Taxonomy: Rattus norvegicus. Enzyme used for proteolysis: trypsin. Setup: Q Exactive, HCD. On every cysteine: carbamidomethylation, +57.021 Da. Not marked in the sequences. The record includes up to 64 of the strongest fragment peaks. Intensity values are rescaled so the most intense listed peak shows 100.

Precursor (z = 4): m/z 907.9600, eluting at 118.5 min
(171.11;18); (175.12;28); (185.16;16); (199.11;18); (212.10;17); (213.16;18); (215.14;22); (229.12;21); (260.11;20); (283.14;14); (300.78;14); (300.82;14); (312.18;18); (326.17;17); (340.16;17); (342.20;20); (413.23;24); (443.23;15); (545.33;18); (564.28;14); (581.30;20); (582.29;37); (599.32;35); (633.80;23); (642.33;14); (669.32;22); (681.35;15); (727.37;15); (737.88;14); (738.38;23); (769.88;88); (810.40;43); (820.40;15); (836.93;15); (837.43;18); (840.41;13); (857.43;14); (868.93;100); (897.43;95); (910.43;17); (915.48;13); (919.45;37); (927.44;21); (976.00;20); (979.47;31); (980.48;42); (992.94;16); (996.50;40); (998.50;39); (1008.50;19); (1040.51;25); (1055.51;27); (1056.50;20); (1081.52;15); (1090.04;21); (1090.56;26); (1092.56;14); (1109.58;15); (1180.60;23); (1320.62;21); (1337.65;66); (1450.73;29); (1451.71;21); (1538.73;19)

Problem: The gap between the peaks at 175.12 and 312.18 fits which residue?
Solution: Spacing 137.06 -> histidine (H), residue mass 137.06.

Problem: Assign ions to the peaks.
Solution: 175.12 = y1; 312.18 = y2; 413.23 = y3; 810.40 = y6; 897.43 = y7; 996.50 = y8; 1109.58 = y9; 1180.60 = y10; 1538.73 = y14; 769.88 = y14^2; 820.40 = y15^2; 868.93 = y16^2; 919.45 = y17^2; 976.00 = y18^2; 1040.51 = y19^2; 1090.04 = y20^2; 1451.71 = y29^2; 443.23 = b5; 599.32 = b7; 727.37 = b8; 927.44 = b10; 998.50 = b11; 1055.51 = b12; 1337.65 = b16; 1450.73 = b17; 979.47 = y8-17; 1092.56 = y9-17; 737.88 = y14-64^2; 836.93 = y16-64^2; 1081.52 = y20-17^2; 581.30 = b7-18; 582.29 = b7-17; 910.43 = b10-17; 980.48 = b11-18; 1320.62 = b16-17; 171.11 = internal LG; 185.16 = internal LV-28; 199.11 = internal TP; 212.10 = internal GPG; 213.16 = internal LV; 215.14 = internal LT; 229.12 = internal VE; 283.14 = internal AGPG; 342.20 = internal LVE; 738.38 = y14-64^2 iso1; 837.43 = y16-64^2 iso1

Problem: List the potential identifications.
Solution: GTGNLGVQEAAGPGGALVELTPTPGGM(ox)ALVSPYHTHR
Match probability: 0.99

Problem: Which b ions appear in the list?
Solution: b5, b7, b8, b10, b11, b12, b16 and b17.

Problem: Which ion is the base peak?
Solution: mz=868.93; ion=y16^2; description=the last 16 residues (PTPGGMALVSPYHTHR), charge 2+